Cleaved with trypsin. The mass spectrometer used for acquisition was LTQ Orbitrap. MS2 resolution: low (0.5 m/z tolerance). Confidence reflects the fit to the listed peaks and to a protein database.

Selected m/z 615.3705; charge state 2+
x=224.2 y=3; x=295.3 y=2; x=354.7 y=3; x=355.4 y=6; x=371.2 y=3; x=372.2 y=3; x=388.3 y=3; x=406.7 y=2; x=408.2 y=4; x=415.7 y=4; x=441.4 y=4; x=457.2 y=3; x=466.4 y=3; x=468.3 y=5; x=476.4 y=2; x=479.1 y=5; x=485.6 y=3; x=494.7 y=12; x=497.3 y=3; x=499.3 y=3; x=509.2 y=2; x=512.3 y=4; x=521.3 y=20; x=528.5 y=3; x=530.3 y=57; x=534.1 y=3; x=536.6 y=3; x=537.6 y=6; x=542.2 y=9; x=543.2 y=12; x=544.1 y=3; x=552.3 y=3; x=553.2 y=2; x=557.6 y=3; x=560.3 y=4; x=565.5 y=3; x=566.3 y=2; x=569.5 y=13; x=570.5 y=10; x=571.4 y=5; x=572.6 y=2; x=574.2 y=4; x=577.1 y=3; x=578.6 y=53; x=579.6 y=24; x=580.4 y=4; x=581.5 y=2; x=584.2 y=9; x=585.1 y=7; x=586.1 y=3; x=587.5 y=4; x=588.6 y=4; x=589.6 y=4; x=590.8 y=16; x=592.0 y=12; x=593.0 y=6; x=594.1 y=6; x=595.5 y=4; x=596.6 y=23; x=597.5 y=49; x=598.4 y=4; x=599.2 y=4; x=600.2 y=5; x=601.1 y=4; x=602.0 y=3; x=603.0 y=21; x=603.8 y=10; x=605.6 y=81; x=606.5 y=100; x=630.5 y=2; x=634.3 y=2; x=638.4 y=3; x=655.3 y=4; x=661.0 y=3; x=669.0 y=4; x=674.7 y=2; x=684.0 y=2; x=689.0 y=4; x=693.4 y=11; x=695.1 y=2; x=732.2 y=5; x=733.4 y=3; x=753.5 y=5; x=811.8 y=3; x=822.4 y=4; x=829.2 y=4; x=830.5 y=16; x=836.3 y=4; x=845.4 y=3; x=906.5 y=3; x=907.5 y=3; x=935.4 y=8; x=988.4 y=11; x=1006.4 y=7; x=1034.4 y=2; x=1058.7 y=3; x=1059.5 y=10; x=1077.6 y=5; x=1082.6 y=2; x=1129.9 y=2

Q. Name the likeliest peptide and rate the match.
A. AVAGTHTLALAAK(+6.02)
Estimated confidence: high, 99%

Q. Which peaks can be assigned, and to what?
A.
mz,ion
372.2,a5
408.2,y4
494.7,y10^2+ or b11-H2O^2+
521.3,y11-H2O^2+
530.3,y11^2+
606.5,precursor-H2O^2+
693.4,y7
822.4,b9
830.5,y8
935.4,b10
988.4,y10
1006.4,b11
1059.5,y11
1077.6,b12

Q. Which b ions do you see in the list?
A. b9, b10, b11 and b12.

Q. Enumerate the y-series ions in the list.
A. y4, y7, y8, y10 and y11.

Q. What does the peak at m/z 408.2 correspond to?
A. m/z 408.2 is assigned as y4, that is, the last 4 residues (LAAK), charge 1+.

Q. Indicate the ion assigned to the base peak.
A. The m/z 606.5 peak is precursor-H2O^2+, meaning the whole peptide after loss of water.